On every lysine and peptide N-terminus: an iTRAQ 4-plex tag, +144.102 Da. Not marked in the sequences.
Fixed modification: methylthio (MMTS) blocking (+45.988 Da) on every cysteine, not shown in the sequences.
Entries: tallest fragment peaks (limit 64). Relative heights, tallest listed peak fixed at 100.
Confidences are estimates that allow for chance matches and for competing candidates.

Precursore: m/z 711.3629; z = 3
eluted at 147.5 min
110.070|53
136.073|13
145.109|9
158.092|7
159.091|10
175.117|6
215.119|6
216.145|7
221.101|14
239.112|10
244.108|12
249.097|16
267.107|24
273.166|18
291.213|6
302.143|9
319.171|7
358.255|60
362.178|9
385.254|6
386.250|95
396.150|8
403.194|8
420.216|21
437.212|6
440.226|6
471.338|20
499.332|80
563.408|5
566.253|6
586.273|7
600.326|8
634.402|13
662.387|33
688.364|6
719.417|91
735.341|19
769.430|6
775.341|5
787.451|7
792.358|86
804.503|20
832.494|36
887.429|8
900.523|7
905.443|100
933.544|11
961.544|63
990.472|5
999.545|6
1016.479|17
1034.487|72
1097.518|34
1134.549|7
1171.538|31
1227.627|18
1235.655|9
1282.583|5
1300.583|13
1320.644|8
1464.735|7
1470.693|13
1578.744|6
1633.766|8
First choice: AGLLYGLEHELGWETSGR (0.99)
PTMs: only the fixed ones
Elemental formula: C93[13C]3H146N25[15N]O29
Precursor mass error: -7.1 ppm
Bonds covered: 15 of 17
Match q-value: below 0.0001
Protein match: Carbohydrate kinase family protein (DN052_05620, A0A2W1K6P3)
Position in protein: 258-275
Neutral mass: 2131.067 Da
Order not fixed by the main ion series: W13-E14, S16-G17
Peak labels: 905.443 (y8), 386.250 (b3), 719.417 (b6), 792.358 (y7), 499.332 (b4), 1034.487 (y9), 961.544 (b8), 358.255 (a3), 110.070 (imm. H), 832.494 (b7), 662.387 (b5), 1171.538 (y10), 267.107 (internal EH), 420.216 (y4), 804.503 (a7), 471.338 (a4), 735.341 (y6), 273.166 (b2), 1227.627 (b10), 1016.479 (y9-H2O), 249.097 (internal EH-H2O), 634.402 (a5), 136.073 (imm. Y), 1300.583 (y11), 1470.693 (y13), 244.108 (internal GW), 933.544 (a8), 239.112 (internal EH-CO), 159.091 (imm. W), 145.109 (intact tag), 302.143 (y3-NH3), 887.429 (y8-H2O), 1633.766 (y14), 396.150 (internal EHE), 403.194 (y4-NH3), 158.092 (y1-NH3), 216.145 (b1), 586.273 (y10²⁺), 319.171 (y3), 175.117 (y1), 437.212 (internal GLEH), 1282.583 (y11-H2O), 775.341 (y7-NH3)

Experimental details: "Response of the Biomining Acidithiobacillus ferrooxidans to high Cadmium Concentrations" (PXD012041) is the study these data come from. The sample under study is from Acidithiobacillus ferrooxidans ATCC 53993. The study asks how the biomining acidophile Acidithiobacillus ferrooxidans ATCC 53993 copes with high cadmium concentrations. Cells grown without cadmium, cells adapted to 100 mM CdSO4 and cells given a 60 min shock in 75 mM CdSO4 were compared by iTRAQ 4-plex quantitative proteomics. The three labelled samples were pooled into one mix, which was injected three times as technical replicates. Conditions of this sample: strain: ATCC 53993; material: cells; itraq mix: control (114), adapted to 100 mM CdSO4 (115), 60 min shock in 75 mM CdSO4 (116). Protease for the digest: trypsin. Mass spectrometer: TripleTOF 5600.